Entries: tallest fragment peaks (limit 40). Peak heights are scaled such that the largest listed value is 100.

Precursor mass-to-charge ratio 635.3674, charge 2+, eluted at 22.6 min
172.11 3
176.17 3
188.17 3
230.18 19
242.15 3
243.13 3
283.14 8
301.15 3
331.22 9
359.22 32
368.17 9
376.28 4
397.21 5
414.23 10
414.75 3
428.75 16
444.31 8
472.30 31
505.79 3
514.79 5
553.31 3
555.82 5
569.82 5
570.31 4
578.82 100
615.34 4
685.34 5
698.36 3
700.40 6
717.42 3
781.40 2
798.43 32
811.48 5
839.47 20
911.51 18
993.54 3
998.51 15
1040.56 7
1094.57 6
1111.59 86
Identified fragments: b1 at 359.22; y7 at 798.43; b2 at 472.30; b5-NH3 at 839.47; y8 at 911.51; b5²⁺ at 428.75; y4 at 414.23; a1 at 331.22; a2 at 444.31; PGQ internal at 283.14; b4 at 700.40; b8²⁺ at 569.82; y4-NH3 at 397.21; b7²⁺ at 505.79; b7-NH3 at 993.54; y2-NH3 at 243.13; y2-H2O at 242.15; y5-NH3 at 553.31; y7-NH3 at 781.40
Candidates, best first: {"[+229.1629]-EIPMRPGQL": "confident"}
Mods: a TMT 6/10/11-plex tag on the N-terminus | Molecular formula: C53[13C]4H97N14[15N]O15S | Precursor mass error: +7.0 ppm | Backbone bonds with an ion: 6 of 8 | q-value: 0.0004 | Precursor neutral mass: 1268.720 Da

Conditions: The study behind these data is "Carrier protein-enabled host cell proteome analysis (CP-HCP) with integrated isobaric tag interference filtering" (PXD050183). In terms of species, the sample is from Escherichia coli. Sample details: strain: DH5-alpha; material: cell lysate digest; medium: LB broth. Digestion of the proteins employed trypsin. Tandem mass spectra were obtained on Orbitrap Fusion by means of HCD fragmentation.